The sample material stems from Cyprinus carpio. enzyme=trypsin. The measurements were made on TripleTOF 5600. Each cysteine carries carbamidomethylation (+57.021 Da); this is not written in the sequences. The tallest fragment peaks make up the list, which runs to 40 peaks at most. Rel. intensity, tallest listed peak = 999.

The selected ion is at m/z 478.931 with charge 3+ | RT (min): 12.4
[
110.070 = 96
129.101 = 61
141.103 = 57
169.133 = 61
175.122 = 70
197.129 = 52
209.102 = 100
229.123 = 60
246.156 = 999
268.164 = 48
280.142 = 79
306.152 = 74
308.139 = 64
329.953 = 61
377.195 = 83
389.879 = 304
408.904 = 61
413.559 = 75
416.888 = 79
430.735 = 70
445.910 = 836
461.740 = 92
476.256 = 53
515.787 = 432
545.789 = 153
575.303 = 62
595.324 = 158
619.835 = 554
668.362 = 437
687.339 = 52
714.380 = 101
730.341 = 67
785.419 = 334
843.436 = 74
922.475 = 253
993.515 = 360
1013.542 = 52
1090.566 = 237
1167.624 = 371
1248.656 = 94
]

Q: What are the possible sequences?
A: VPAHAVITREDAR
How sure: high

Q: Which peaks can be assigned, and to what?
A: y1 at 175.122; y2 at 246.156; y7++ at 430.735; y9++ at 515.787; y10 at 1167.624; y10+++ at 389.879; y11++ at 619.835; y11+++ at 413.559; y12++ at 668.362; y12+++ at 445.910; b2 at 197.129; b3 at 268.164; b5 at 476.256; b11++ at 595.324; y6-NH3 at 730.341; y7-NH3 at 843.436; y9-NH3 at 1013.542; a2 at 169.133; internal-AH at 209.102; internal-AHA at 280.142; internal-PAHA at 377.195; imm(H) at 110.070